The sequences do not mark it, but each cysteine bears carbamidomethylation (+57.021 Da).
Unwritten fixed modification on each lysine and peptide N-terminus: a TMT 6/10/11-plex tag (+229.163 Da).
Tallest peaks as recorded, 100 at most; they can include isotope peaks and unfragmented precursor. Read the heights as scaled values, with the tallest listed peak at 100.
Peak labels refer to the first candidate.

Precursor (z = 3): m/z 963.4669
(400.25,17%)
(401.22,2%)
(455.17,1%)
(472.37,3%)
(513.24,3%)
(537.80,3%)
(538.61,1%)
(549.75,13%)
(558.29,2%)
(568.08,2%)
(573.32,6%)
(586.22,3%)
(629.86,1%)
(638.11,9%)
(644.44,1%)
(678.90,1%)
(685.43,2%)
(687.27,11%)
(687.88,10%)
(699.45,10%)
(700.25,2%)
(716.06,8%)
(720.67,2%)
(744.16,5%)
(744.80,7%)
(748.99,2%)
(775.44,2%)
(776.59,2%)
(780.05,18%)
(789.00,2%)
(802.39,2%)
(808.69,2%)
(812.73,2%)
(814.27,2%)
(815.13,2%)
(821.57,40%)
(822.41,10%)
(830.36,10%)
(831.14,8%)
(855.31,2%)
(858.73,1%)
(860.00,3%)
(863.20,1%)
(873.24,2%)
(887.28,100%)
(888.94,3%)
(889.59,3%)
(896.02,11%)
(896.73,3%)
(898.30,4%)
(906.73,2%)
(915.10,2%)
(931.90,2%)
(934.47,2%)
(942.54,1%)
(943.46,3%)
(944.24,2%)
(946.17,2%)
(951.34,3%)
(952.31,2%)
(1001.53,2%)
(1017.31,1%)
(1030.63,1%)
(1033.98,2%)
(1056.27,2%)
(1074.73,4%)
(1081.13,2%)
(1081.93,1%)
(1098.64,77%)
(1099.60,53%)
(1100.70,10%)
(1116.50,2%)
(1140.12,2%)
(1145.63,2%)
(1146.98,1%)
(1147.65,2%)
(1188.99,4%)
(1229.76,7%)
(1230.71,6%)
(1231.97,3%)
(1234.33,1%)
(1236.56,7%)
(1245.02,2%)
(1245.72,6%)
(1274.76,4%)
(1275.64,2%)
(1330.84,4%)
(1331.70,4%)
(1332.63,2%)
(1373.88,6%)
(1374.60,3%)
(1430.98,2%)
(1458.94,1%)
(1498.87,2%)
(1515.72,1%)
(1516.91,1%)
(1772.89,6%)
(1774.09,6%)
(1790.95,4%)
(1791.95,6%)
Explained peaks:
400.25	y3 +PQR
513.24	y4 +L
1098.64	y9
549.75	y9 2+
1229.76	y10 +M
1330.84	y11 +T
685.43	b5
943.46	b7 +EE
1074.73	b8 +M
1274.76	b10 +AE
638.11	b10 2+
1373.88	b11 +V
716.06	b12 2+ +G
780.05	b14 2+ +GA
830.36	b15 2+ +T
1790.95	b16 +M
896.02	b16 2+
821.57	b15-H2O 2+
1772.89	b16-H2O
887.28	b16-H2O 2+
401.22	y3 iso1
1099.60	y9 iso1
1230.71	y10 iso1
1275.64	b10 iso1
1331.70	y11 iso1
1774.09	b16-H2O iso1
Plausible peptides:
  LAAEAEEMAEVGGATMPPEMMLPQR (99%)
Modifications: only the fixed ones
Organism: Paratrimastix pyriformis
Neutral mass: 2887.379 Da
Stretches of unproven order: L1-A5, A9-E10, G13-A14, P17-M21, P23-R25

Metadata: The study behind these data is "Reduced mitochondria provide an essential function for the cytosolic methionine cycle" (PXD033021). Material from Paratrimastix pyriformis was analysed. Sample details: material: cells; tmt channels: differential centrifugation subcellular fractions (LOPIT). The protease used was trypsin. Measured on Orbitrap Fusion (CID). Fragment m/z values are accurate only to about 0.5.